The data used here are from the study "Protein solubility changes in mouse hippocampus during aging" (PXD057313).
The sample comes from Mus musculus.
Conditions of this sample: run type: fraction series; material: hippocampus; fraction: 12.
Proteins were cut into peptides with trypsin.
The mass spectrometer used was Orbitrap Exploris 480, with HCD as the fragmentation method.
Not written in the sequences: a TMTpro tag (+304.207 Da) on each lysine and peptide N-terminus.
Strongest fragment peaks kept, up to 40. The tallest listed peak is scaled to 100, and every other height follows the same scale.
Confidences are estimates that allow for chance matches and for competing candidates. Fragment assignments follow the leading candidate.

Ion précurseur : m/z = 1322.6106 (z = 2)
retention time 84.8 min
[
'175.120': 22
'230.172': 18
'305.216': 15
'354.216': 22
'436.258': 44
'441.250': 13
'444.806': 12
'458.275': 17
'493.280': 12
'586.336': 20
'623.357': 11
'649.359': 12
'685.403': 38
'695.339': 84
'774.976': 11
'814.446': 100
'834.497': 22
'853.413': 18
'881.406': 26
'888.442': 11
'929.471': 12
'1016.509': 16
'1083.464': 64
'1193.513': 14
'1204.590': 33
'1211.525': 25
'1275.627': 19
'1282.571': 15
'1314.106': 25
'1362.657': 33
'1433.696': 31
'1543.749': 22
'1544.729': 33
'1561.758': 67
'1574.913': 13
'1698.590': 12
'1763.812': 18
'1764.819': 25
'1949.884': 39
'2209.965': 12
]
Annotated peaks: 175.120 is y1, 458.275 is y4, 586.336 is y5, 685.403 is y6, 814.446 is y7, 929.471 is y8, 1016.509 is y9, 1204.590 is y11, 1275.627 is y12, 1362.657 is y13, 1433.696 is y14, 1561.758 is y15, 1763.812 is y17, 1949.884 is y19, 436.258 is b1, 493.280 is b2, 695.339 is b4, 881.406 is b6, 1083.464 is b8, 1211.525 is b9, 1282.571 is b10, 354.216 is y3-NH3, 441.250 is y4-NH3, 1543.749 is y15-H2O, 1544.729 is y15-NH3, 1193.513 is b9-H2O, 853.413 is a6, 1314.106 is precursor-NH3++, 305.216 is tag ion, 1764.819 is y17 M+1
Candidate: MGSDGESDQASATSSDEVQSPVR - 0.99
Calculated monoisotopic mass: 2643.1891 Da; Precursor error: +6.6 ppm; Protein's organism: Mus musculus; Order taken from the database: S3-D4, G5-E6, S7-D8, T13-S14, S20-V22